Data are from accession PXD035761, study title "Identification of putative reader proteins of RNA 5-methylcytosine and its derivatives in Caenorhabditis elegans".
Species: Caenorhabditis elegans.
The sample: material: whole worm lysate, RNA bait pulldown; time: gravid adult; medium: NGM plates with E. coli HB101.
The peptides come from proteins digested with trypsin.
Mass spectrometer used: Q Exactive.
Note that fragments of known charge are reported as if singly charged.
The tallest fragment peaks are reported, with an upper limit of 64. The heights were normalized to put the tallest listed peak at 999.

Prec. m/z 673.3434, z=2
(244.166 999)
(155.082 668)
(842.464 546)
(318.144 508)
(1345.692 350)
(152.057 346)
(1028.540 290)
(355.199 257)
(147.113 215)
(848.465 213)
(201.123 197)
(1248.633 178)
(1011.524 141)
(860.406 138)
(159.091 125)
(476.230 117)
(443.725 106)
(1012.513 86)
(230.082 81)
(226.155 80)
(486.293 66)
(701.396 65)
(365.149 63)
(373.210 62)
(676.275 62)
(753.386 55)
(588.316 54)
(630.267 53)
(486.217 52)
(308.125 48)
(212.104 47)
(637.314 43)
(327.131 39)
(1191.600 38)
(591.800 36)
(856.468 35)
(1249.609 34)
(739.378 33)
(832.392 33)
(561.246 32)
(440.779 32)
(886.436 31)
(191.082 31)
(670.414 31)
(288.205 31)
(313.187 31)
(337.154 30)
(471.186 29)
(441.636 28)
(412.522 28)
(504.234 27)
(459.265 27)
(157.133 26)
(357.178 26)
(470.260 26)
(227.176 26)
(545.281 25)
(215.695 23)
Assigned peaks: y1 at 147.113, b2 at 155.082, imm W at 159.091, y2-18 at 226.155, int(LI) at 227.176, y2 at 244.166, b3 at 318.144, y3-18 at 355.199, int(GDAL) at 357.178, y3 at 373.210, a4 at 476.230, b4-18 at 486.217, y4 at 486.293, b4 at 504.234, b5 at 561.246, y6 at 670.414, b6 at 676.275, y8 at 842.464, b8 at 860.406, y9-17 at 1011.524, y9 at 1028.540, y10 at 1191.600, y11 at 1248.633
Proposed peptides:
1) PGYWGDALIEPK 0.99
Chemical formula: C64H92N14O18
Protein match: Laminin-like protein lam-2 (lam-2, Q18823)
Measured neutral mass: 1344.672 Da
Residues whose order the peaks leave open: A7-L8